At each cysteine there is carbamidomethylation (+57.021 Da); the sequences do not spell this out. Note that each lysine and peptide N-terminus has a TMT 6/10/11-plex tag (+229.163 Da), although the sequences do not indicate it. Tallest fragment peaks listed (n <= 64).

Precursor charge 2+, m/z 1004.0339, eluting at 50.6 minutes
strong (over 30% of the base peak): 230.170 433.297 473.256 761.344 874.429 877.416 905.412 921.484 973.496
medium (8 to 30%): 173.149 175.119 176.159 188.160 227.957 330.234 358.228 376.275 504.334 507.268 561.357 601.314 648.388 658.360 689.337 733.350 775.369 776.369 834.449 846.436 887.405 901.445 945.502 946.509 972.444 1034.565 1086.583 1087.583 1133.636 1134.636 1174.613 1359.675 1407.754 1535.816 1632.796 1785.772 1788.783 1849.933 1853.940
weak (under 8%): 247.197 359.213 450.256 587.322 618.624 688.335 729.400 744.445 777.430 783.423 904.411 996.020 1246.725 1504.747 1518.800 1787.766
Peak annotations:
376.275	y1+ +K
433.297	y2+ +G
504.334	y3+ +A
561.357	y4+ +G
648.388	y5+ +S
777.430	y6+ +E
834.449	y7+ +G
921.484	y8+ +S
1034.565	y9+ +I
1133.636	y10+ +V
1246.725	y11+ +I
358.228	b1+ +Q
473.256	b2+ +D
601.314	b3+ +Q
761.344	b4+ +C
874.429	b5+ +I
973.496	b6+ +V
1086.583	b7+ +I
1359.675	b10+ +SGE
1632.796	y14-NH3+
330.234	a1+
733.350	a4+
846.436	a5+
945.502	a6+
230.170	intact tag
1087.583	b7+ 13C
ID: QDQCIVISGESGAGK - 99%
Formula: C78[13C]8H145N21[15N]2O29S | Precursor error: +1.2 ppm | Intensity explained: 59% | Bonds covered: 14 of 14 | Observed mass: 2006.053 Da | Residues the ladder does not order: none

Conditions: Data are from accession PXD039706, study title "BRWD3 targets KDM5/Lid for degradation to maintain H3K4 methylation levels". Source species: Drosophila melanogaster. Recorded for this sample: material: embryos; time: 18-24 h after egg laying; extract: anti-HA immunoprecipitation; mixed conditions: BRWD3-HA IP and Oregon-R control IP, 3 replicates each. The proteins were cleaved with trypsin. Run on Orbitrap Fusion, fragmented with HCD.